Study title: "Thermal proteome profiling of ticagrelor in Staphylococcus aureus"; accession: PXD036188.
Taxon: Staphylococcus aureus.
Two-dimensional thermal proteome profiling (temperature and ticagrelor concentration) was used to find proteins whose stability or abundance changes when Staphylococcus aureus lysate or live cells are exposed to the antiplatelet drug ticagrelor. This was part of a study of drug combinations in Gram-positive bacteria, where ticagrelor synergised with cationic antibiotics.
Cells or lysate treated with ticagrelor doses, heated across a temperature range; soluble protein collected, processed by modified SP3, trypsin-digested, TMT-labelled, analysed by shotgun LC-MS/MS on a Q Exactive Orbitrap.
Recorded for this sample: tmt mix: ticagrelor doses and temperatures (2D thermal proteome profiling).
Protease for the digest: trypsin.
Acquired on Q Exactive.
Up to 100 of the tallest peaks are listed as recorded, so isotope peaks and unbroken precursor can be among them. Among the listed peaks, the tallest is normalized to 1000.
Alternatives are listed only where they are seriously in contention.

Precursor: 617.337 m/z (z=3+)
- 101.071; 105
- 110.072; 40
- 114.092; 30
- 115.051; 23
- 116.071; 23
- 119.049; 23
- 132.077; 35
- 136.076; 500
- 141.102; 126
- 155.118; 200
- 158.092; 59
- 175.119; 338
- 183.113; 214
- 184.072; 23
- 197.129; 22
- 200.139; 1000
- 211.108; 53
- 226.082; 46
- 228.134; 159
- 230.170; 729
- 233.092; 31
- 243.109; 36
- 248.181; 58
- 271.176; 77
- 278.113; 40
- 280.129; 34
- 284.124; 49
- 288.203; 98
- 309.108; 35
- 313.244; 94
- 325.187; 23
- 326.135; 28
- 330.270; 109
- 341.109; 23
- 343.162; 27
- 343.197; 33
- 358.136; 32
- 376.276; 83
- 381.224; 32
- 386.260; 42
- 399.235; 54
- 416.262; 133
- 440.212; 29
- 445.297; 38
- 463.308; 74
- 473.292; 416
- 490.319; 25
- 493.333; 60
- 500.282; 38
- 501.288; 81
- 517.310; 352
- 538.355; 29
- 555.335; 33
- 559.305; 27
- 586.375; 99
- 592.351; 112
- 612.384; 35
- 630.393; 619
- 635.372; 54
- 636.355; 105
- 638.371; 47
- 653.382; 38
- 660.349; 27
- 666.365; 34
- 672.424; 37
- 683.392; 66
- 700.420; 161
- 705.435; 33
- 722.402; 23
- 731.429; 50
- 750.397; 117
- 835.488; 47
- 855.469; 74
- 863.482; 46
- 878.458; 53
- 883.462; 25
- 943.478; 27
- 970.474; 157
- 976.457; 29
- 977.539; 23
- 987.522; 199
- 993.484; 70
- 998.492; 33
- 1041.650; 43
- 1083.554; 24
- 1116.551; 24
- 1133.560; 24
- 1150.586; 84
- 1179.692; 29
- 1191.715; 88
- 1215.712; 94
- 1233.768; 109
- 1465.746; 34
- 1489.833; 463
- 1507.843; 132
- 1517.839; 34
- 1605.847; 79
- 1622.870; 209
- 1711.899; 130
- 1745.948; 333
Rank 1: NIDK(+229.16)YNQDLTQIR (secure)
Modifications: a TMT 6/10/11-plex tag on K4; Calculated mass: 1848.9897 Da; Cleavages seen: 9 of 12; Protein match: Peptide chain release factor 2 (prfB, Q99VM1); Protein's organism: Staphylococcus aureus; Neutral mass: 1848.989 Da; Stretches of unproven order: N1-I2, N6-D8
Peak identities: [(101.071, "imm. Q"), (136.076, "imm. Y"), (158.092, "y1-NH3"), (175.119, "y1"), (200.139, "a2"), (211.108, "b2-NH3"), (228.134, "b2"), (230.170, "tag ion"), (243.109, "internal NQ"), (271.176, "y2-NH3"), (278.113, "internal YN"), (288.203, "y2"), (325.187, "internal LTQ-H2O"), (326.135, "b3-NH3"), (343.162, "b3"), (343.197, "internal LTQ"), (358.136, "internal NQD"), (399.235, "y3-NH3"), (416.262, "y3"), (445.297, "internal DK(+229.16)-CO"), (473.292, "internal DK(+229.16)"), (500.282, "y4-NH3"), (517.310, "y4"), (586.375, "internal IDK(+229.16)"), (612.384, "y5-H2O"), (630.393, "y5"), (635.372, "internal K(+229.16)YN"), (636.355, "internal DK(+229.16)Y"), (672.424, "a4"), (683.392, "b4-NH3"), (700.420, "b4"), (750.397, "internal DK(+229.16)YN"), (835.488, "a5"), (855.469, "y7-H2O"), (863.482, "b5"), (987.522, "y8"), (1133.560, "y9-NH3"), (1150.586, "y9"), (1489.833, "y10-H2O"), (1507.843, "y10"), (1605.847, "y11-NH3"), (1622.870, "y11")]